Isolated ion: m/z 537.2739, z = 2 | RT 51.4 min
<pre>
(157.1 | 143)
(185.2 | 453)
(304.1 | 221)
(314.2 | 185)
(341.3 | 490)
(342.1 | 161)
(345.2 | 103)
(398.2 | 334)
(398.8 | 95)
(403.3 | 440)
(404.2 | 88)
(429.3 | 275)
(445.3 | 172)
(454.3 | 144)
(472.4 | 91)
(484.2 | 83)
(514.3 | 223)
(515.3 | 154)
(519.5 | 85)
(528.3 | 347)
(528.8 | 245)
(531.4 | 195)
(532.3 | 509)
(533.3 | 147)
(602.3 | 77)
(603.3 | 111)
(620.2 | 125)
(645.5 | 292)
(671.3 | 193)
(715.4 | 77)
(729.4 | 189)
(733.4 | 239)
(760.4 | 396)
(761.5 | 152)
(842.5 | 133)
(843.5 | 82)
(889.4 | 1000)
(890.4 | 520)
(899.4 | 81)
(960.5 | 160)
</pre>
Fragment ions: y7 889.4, y7 13C 890.4, y4 532.3, b2 185.2, y3 403.3, y6 760.4, precursor-H2O 2+ 528.3, y5 645.5, b4 429.3, y4-H2O or a5 514.3, y2 304.1, b6 671.3, b3 314.2, y7 2+ 445.3, y8 960.5, y6 13C 761.5, y4 13C 533.3, y1-H2O or a2 157.1, y3 13C 404.2, b8 899.4
Best match: LAEDLEVER
Reliability: near certain
Molecular formula: C45H76N12O18; Monoisotopic mass: 1072.5401 Da; Intensity explained: 65%; Source protein: poly(A)-specific ribonuclease (AB1Y20_021264, A0AB34JL14); Location: 211-219; Taxon: Prymnesium parvum; Observed mass: 1072.533 Da; Residues the ladder does not order: none

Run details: Taxonomy: Prymnesium parvum. Recorded for this sample: strain: 12B1; material: lyophilized cell pellet; extract: tryptic peptides (urea/SDS lysate). The enzyme used for digestion was trypsin. These are CID spectra acquired on Orbitrap Fusion. Fragments were measured at unit resolution, so match them within 0.5 m/z.